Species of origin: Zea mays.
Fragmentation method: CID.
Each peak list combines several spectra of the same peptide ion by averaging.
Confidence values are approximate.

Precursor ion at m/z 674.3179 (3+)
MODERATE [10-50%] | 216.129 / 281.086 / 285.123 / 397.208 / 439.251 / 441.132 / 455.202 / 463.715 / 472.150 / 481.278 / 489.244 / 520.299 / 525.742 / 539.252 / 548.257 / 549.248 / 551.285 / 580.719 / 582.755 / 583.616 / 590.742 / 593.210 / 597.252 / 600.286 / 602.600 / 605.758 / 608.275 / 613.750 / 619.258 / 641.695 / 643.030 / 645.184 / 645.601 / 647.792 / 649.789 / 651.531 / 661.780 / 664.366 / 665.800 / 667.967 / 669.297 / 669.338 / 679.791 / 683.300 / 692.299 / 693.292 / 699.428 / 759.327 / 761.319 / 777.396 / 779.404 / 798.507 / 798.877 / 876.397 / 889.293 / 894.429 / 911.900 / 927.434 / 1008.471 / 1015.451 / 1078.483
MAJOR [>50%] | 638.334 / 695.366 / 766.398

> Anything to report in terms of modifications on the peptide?
Yes: deamidation on N7 and carbamidomethylation on C11.

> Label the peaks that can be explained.
  397.21 y3
  638.33 y5
  695.37 y6
  766.40 y7
  463.72 y8^2+
  551.29 b5
  664.37 b6
  779.40 b7
  894.43 b8
  1008.47 b9
  548.26 b10^2+
  692.30 b13^2+
  216.13 y2-H2O
  455.20 y8-NH3^2+
  876.40 b8-H2O
  1078.48 b10-NH3
  539.25 b10-H2O^2+
  619.26 b11-H2O^2+
  683.30 b13-H2O^2+

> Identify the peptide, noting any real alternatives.
VTHVNLN(deam)DNSC(cam)AGLQYSK (prob. 95%)

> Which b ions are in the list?
b5, b6, b7, b8, b9, b10 and b13.

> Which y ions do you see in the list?
y3, y5, y6, y7 and y8.